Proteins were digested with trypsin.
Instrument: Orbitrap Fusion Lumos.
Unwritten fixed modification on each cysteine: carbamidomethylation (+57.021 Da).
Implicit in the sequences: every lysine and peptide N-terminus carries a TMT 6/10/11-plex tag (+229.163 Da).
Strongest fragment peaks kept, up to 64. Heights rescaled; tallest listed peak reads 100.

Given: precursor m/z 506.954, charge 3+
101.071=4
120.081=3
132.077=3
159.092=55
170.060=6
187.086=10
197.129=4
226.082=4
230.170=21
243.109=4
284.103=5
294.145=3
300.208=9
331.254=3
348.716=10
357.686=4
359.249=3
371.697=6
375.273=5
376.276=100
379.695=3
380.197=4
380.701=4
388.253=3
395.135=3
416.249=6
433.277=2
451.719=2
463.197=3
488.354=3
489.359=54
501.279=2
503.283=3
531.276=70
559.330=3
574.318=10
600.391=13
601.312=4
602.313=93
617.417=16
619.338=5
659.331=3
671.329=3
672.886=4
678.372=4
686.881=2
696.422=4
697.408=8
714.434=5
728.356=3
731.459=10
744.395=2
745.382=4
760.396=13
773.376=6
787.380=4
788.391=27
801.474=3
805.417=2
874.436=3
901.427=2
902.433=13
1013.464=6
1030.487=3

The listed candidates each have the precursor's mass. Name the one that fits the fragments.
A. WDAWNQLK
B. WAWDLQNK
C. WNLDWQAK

It is A, WDAWNQLK.

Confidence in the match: very strong
Assignments:
* 376.276 = y1+
* 489.359 = y2+
* 617.417 = y3+
* 731.459 = y4+
* 416.249 = b1+
* 531.276 = b2+
* 602.313 = b3+
* 788.391 = b4+
* 902.433 = b5+
* 1030.487 = b6+
* 359.249 = y1-NH3+
* 600.391 = y3-NH3+
* 714.434 = y4-NH3+
* 1013.464 = b6-NH3+
* 388.253 = a1+
* 503.283 = a2+
* 574.318 = a3+
* 760.396 = a4+
* 874.436 = a5+
* 501.279 = p-NH3+++
* 243.109 = internal NQ
* 101.071 = Q immonium
* 159.092 = W immonium
* 230.170 = cleaved tag